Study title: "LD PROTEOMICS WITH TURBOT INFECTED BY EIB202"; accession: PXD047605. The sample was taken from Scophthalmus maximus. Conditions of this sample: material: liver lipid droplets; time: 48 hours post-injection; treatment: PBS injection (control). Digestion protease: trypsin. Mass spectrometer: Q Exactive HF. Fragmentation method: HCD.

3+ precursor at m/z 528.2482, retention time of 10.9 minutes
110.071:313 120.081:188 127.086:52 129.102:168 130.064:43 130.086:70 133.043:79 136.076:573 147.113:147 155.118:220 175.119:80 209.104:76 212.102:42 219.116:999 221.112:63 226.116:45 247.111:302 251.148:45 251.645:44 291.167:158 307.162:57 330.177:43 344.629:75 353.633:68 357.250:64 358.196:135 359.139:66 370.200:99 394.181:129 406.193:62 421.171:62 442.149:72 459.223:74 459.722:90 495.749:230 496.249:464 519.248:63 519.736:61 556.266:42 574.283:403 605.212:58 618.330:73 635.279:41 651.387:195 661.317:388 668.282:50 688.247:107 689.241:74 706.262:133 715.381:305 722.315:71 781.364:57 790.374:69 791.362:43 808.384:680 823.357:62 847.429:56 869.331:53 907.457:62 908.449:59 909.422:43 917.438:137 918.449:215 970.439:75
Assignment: HIHPQFTSEEMAR
Assignment confidence: strong
Other possibilities: none close
Mods: none | Formula: C68H103N21O21S | Mass error: -8.2 ppm | Bonds covered: 6 of 12 | Neutral mass: 1581.723 Da | Stretches of unproven order: H1-I2, H3-Q5, E9-A12
Assigned peaks:
110.071 313 immonium H
120.081 188 immonium F
127.086 52 unassigned
129.102 168 unassigned
130.064 43 unassigned
130.086 70 unassigned
133.043 79 unassigned
136.076 573 unassigned
147.113 147 unassigned
155.118 220 unassigned
175.119 80 y1
209.104 76 unassigned
212.102 42 unassigned
219.116 999 unassigned
221.112 63 unassigned
226.116 45 unassigned
247.111 302 unassigned
251.148 45 b2
251.645 44 unassigned
291.167 158 unassigned
307.162 57 b5++
330.177 43 unassigned
344.629 75 unassigned
353.633 68 unassigned
357.250 64 unassigned
358.196 135 unassigned
359.139 66 unassigned
370.200 99 b3-H2O
394.181 129 unassigned
406.193 62 unassigned
421.171 62 unassigned
442.149 72 unassigned
459.223 74 unassigned
459.722 90 unassigned
495.749 230 unassigned
496.249 464 unassigned
519.248 63 unassigned
519.736 61 unassigned
556.266 42 unassigned
574.283 403 unassigned
605.212 58 unassigned
618.330 73 unassigned
635.279 41 y5
651.387 195 unassigned
661.317 388 unassigned
668.282 50 unassigned
688.247 107 unassigned
689.241 74 unassigned
706.262 133 unassigned
715.381 305 unassigned
722.315 71 y6
781.364 57 unassigned
790.374 69 unassigned
791.362 43 unassigned
808.384 680 unassigned
823.357 62 y7
847.429 56 unassigned
869.331 53 unassigned
907.457 62 unassigned
908.449 59 unassigned
909.422 43 unassigned
917.438 137 unassigned
918.449 215 unassigned
970.439 75 y8
Probable co-eluting peptide: M(ox)VFSPADGSK/2 at m/z 527.75, with y1 147.113, b2 247.111, y3 291.167, b3 394.181, y4 406.193, y6 574.283, y7 661.317, y8 808.384